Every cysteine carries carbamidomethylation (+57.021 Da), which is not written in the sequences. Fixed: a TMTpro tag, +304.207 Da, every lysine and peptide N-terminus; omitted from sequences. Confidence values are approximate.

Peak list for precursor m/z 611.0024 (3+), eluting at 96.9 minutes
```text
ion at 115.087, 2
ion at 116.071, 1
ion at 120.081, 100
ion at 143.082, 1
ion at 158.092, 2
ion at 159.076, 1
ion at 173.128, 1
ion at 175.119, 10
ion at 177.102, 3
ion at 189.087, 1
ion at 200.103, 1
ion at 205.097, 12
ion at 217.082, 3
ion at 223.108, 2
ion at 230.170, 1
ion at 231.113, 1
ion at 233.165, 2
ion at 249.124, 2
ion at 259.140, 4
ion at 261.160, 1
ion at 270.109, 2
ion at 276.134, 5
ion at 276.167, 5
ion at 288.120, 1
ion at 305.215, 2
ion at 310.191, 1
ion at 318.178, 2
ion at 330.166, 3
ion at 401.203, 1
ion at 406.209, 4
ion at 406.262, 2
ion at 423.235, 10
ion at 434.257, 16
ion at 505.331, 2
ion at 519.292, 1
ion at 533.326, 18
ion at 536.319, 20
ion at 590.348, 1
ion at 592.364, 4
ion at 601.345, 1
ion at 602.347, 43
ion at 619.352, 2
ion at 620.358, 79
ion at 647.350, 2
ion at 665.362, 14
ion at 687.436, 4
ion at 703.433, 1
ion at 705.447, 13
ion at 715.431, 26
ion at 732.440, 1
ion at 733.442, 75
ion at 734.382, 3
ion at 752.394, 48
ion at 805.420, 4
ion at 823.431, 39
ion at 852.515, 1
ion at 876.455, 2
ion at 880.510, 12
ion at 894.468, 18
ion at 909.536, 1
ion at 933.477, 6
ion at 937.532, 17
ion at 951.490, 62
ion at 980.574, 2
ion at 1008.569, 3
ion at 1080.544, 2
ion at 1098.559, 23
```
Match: EVSIFGAASELFTR (very high, 99%)
Modifications: only the fixed ones; Molecular formula: C77[13C]7H132N18[15N]2O25; Theoretical neutral mass: 1829.9848 Da; Matched intensity: 98%; Cleavages seen: 13 of 13; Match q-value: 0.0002; Order not fixed by the main ion series: none
Peak labels: imm F (120.081), b3 (620.358), b4 (733.442), y9 (951.490), y6 (752.394), b3-H2O (602.347), y7 (823.431), b4-H2O (715.431), y10 (1098.559), y4 (536.319), y8 (894.468), b2 (533.326), b6 (937.532), b1 (434.257), y5 (665.362), a4 (705.447), internal-FG (205.097), b5 (880.510), y3 (423.235), y1 (175.119), y9-H2O (933.477), internal-FGA (276.134), y2 (276.167), a3 (592.364), y7-H2O (805.420), y3-NH3 (406.209), y2-NH3 (259.140), y6-H2O (734.382), internal-FG-CO (177.102), b7 (1008.569), internal-SE (217.082), internal-SEL (330.166), a2 (505.331), y10-H2O (1080.544), internal-ASE-H2O (270.109), internal-AA-CO (115.087), internal-IF-CO (233.165), y5-H2O (647.350), a1 (406.262), cleaved tag (305.215), y1-NH3 (158.092), y8-H2O (876.455), a7 (980.574), internal-FT (249.124), a6 (909.536), internal-AS (159.076), a5 (852.515), internal-ASE (288.120), internal-IF (261.160), internal-GAA (200.103), internal-AA (143.082), y4-NH3 (519.292), internal-FT-H2O (231.113), internal-SE-CO (189.087), internal-ASEL (401.203)

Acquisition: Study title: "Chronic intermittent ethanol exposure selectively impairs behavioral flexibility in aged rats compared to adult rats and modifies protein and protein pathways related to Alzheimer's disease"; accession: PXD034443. Material from Rattus norvegicus was analysed. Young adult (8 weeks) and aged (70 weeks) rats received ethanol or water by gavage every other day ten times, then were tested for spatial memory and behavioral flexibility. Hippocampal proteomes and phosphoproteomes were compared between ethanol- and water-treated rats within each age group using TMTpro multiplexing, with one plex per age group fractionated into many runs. Sample details: material: hippocampus; time: aged (70 weeks old at start); tmt mix: ethanol gavage and water gavage rats; fraction: 10. The protease used was trypsin. Source instrument: Q Exactive HF.